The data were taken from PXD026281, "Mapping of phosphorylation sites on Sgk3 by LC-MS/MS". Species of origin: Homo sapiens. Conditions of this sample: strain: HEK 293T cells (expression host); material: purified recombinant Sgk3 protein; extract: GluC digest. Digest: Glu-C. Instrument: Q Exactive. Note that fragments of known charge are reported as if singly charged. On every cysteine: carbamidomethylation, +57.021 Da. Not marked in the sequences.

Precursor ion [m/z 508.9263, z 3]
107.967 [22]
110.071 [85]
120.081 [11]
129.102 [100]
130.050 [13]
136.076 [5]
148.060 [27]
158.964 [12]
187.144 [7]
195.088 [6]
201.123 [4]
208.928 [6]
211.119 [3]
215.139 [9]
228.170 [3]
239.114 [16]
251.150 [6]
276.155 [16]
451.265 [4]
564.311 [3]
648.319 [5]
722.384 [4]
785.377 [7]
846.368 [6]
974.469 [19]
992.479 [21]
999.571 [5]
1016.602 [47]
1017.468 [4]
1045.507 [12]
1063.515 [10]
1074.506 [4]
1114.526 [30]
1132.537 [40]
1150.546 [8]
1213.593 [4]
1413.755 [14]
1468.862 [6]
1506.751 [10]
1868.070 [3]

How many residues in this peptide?
14 residues in total.

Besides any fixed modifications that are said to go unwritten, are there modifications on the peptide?
Nope.

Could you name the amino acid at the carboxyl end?
Glutamate, symbol E.

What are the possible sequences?
#1 HTLVTTSHDASVKE, probability 99%

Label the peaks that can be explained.
110.071 [immonium H] | 130.050 [y1-H2O] | 148.060 [y1] | 187.144 [TL-CO internal] | 201.123 [VT internal] | 211.119 [a2] | 215.139 [TL internal] | 228.170 [VK internal] | 239.114 [b2] | 276.155 [y2] | 451.265 [b4] | 648.319 [y6] | 722.384 [b7-H2O] | 785.377 [y7] | 974.469 [b9-H2O] | 992.479 [b9] | 1045.507 [b10-H2O] | 1063.515 [b10] | 1074.506 [y10] | 1132.537 [b11-H2O] | 1150.546 [b11]

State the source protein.
WD repeat-containing protein 1 (WDR1, O75083), residues 588 to 601.